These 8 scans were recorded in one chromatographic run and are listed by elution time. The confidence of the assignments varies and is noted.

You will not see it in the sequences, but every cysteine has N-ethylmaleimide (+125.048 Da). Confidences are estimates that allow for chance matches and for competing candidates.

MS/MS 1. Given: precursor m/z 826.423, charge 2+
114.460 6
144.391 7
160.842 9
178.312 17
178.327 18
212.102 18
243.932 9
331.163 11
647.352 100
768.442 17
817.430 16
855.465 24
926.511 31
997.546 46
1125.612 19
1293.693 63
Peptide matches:
1) GTAEPAQAASPARPAEK - very likely
Intensity explained: 81%
Neutral mass: 1650.831 Da
Identified fragments:
647.352,y13^2
1293.693,y13
997.546,y10
926.511,y9
855.465,y8
1125.612,y11
212.102,b3-H2O
768.442,y7
817.430,precursor-H2O^2

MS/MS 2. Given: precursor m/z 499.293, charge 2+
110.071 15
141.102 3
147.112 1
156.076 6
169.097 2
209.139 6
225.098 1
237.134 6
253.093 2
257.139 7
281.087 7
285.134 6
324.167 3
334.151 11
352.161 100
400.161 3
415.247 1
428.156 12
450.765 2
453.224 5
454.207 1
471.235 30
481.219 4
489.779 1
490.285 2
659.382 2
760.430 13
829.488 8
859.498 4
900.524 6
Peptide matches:
1) PAGLSRPTAK - likely
Neutral mass: 996.571 Da
Identified fragments:
829.488,y8
900.524,y9
141.102,a2
659.382,y6
169.097,b2
450.765,y9^2
490.285,precursor-H2O^2
415.247,y8^2
147.112,y1

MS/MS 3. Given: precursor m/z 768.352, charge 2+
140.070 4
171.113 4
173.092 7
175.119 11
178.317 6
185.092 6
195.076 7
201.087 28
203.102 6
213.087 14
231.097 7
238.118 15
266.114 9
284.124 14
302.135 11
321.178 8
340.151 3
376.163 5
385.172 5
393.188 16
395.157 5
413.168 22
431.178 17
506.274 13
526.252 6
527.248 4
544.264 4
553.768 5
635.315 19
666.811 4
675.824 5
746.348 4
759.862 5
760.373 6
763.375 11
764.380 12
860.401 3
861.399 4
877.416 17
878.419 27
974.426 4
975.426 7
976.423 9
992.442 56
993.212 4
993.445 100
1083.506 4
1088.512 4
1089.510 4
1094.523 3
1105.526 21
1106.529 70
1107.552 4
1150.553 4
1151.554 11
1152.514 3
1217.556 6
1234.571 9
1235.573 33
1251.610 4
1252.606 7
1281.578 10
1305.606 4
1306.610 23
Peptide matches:
1) ETAEIDNQEIW[Dioxidation]R - very likely
Intensity explained: 37%
Neutral mass: 1534.689 Da
Identified fragments:
992.442,y7
413.168,b4-H2O
1105.526,y8
635.315,y4
431.178,b4
877.416,y6
393.188,y2
213.087,b2-H2O
284.124,b3-H2O
506.274,y3
302.135,b3
175.119,y1
763.375,y5
1234.571,y9
231.097,b2
526.252,b5-H2O
203.102,a2
376.163,y2-NH3
974.426,y7-H2O
746.348,y5-NH3
544.264,b5
1305.606,y10

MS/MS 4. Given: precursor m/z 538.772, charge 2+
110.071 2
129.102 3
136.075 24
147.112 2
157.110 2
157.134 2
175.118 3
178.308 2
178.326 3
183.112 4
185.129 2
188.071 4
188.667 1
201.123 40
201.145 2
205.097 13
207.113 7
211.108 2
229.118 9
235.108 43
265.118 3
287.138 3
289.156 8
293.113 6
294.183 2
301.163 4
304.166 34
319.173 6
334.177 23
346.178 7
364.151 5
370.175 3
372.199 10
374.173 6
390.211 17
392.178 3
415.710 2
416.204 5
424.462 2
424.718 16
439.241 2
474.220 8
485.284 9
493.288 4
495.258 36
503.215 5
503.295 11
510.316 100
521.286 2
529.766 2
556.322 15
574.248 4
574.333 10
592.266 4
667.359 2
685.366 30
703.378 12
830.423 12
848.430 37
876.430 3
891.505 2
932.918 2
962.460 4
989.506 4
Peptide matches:
1) DIYE[Dehydrated]AIAGSR - likely
Neutral mass: 1075.529 Da
Identified fragments:
201.123,a2
848.430,y8
685.366,y7
136.075,imm(Y)
334.177,y7-H2O^2
390.211,y4
424.718,y8^2
556.322,y6-H2O
830.423,y8-H2O
503.295,y5
372.199,y4-H2O
574.333,y6
229.118,b2
485.284,y5-H2O
374.173,b3-H2O
319.173,y3
416.204,y8-NH3^2
503.215,b4
301.163,y3-H2O
574.248,b5
392.178,b3
175.118,y1
211.108,b2-H2O
157.134,internal-AI-CO
667.359,y7-H2O
185.129,internal-AI
415.710,y8-H2O^2
529.766,precursor-H2O^2
157.110,y1-H2O

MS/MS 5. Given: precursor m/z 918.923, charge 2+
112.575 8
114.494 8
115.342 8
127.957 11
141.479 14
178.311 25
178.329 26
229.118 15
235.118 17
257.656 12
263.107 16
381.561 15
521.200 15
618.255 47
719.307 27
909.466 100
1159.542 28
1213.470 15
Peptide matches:
1) LDASSGFAGAQITPHYDS - very likely
Intensity explained: 32%
Neutral mass: 1835.831 Da
Identified fragments:
618.255,y5
1159.542,y11
719.307,y6
521.200,y4
229.118,b2

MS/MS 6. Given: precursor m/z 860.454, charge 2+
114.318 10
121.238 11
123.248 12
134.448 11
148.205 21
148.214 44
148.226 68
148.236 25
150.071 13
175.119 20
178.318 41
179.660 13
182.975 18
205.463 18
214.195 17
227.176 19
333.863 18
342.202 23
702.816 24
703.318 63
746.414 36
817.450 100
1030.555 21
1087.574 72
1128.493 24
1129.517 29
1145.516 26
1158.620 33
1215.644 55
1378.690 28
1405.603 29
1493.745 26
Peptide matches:
1) LLDYGAGNVASLANSVR - near certain
Intensity explained: 45%
Neutral mass: 1718.893 Da
Identified fragments:
817.450,y8
1087.574,y11
1215.644,y13
746.414,y7
1158.620,y12
1378.690,y14
1493.745,y15
342.202,b3
1030.555,y10
175.119,y1
227.176,b2

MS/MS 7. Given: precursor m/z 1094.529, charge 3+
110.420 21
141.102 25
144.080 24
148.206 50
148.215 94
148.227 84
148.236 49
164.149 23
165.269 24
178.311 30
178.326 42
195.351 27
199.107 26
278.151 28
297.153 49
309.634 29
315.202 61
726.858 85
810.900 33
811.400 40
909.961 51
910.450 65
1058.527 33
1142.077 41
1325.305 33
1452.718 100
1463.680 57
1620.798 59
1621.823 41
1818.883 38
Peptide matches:
1) PSFSFGSTSTPAPAQPTPAPSFGFGSANTTAPAK - toss-up
Neutral mass: 3280.565 Da
Identified fragments:
1452.718,y15
726.858,y15^2
315.202,y3
1620.798,y17
1463.680,b15
909.961,y19^2
297.153,internal-PAQ
1142.077,y24^2
811.400,y17^2 13C
1818.883,y19
810.900,y17^2

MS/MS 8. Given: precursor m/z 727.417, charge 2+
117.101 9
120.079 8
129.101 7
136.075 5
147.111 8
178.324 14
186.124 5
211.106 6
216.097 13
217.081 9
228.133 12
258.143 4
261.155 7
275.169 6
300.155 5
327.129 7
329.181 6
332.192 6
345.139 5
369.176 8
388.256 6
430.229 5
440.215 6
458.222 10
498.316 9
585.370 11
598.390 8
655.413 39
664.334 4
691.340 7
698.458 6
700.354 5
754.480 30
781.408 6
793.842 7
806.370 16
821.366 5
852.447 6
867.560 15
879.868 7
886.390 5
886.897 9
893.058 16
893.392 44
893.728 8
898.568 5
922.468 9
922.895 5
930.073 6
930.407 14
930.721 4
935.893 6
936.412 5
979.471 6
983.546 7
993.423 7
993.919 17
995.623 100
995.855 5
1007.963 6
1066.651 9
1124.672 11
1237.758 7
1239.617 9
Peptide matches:
1) SQ[Deamidated]LEQLVGPLIQK - toss-up
2) SQLEQLVGPLIQK picked at isotope +1 - long shot
3) SQLEQ[Deamidated]LVGPLIQK - long shot
Neutral mass: 1452.819 Da
Identified fragments, taking the likeliest candidate:
995.623,y9
655.413,y6
754.480,y7
867.560,y8
1124.672,y10
217.081,b2
498.316,y9^2
598.390,y5
147.111,y1
1237.758,y11
129.101,y1-H2O
781.408,b7-H2O
275.169,y2
388.256,y3
700.354,b6
258.143,y2-NH3

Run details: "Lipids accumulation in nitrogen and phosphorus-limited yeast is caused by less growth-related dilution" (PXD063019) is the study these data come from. Species in the dataset: Yarrowia lipolytica and Rhodotorula toruloides. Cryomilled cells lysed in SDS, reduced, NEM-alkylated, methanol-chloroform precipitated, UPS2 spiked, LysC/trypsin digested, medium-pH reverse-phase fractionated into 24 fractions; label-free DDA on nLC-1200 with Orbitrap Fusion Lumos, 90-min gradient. Conditions of this sample: strain: IFO0880; material: cells; method: label-free data-dependent acquisition, Orbitrap Fusion Lumos. Proteolysis: trypsin. Fragmented using HCD.